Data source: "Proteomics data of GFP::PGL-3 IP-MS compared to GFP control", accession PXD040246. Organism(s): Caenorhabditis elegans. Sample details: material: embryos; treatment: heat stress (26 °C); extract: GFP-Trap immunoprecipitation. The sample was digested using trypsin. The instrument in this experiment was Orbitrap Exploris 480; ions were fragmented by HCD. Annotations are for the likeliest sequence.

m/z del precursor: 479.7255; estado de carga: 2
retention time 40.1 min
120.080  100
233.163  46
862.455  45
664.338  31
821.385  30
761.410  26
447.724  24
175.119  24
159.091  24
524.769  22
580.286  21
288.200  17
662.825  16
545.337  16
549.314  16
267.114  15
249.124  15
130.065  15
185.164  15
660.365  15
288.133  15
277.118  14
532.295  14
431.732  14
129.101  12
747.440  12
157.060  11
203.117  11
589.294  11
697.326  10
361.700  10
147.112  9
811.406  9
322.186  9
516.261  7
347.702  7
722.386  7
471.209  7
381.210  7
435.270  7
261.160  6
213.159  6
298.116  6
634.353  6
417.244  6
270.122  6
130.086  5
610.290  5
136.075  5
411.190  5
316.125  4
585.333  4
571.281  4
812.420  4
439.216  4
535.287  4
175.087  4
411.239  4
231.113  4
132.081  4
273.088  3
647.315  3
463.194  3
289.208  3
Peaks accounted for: {"y1 +R": 175.119, "y2 +F": 322.186, "y3 +L": 435.270, "y4 +N": 549.314, "y5 +D": 664.338, "y6 +F": 811.406, "y5-NH3": 647.315, "b2-CH4SO": 231.113, "a2": 267.114, "precursor-CH4SO(2+)": 447.724, "precursor-NH3(2+)": 471.209, "F immonium": 120.080}
Assignment: M(ox)FDNLFR (99%)
Mods: oxidation on M1
Monoisotopic mass: 957.4378 Da
Precursor error: -1.4 ppm
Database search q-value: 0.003
Protein: EIF3k (CELE_T16G1.9, Q9U367)
Measured neutral mass: 957.436 Da